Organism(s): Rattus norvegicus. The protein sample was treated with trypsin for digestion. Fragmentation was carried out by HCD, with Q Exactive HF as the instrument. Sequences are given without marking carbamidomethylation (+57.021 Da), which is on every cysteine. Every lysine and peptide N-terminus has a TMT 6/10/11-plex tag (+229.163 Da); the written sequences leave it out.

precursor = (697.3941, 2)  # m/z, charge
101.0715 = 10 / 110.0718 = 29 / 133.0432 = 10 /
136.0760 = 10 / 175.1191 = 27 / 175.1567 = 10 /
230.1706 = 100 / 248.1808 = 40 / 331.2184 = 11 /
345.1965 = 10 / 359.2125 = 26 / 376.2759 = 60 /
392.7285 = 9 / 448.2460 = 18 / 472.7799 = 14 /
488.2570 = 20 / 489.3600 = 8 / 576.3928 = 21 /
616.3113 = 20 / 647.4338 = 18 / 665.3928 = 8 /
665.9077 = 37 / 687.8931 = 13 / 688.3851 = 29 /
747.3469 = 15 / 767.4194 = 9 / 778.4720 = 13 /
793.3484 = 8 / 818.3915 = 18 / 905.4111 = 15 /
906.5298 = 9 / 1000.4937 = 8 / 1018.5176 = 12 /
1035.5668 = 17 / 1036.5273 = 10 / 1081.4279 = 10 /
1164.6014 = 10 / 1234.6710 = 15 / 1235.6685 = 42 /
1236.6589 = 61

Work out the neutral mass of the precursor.
1392.774 Da, which is the difference m/z − 1.00728 multiplied by 2.

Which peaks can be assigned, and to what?
376.2759 -> y1 | 489.3600 -> y2 | 576.3928 -> y3 | 647.4338 -> y4 | 778.4720 -> y5 | 906.5298 -> y6 | 1035.5668 -> y7 | 359.2125 -> b1 | 488.2570 -> b2 | 616.3113 -> b3 | 747.3469 -> b4 | 818.3915 -> b5 | 905.4111 -> b6 | 1018.5176 -> b7 | 1000.4937 -> b7-H2O | 331.2184 -> a1 | 688.3851 -> precursor-H2O²⁺ | 101.0715 -> Imm-Q | 230.1706 -> cleaved tag

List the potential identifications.
EEQMASIK (confidence 99%)

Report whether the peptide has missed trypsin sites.
No missed sites.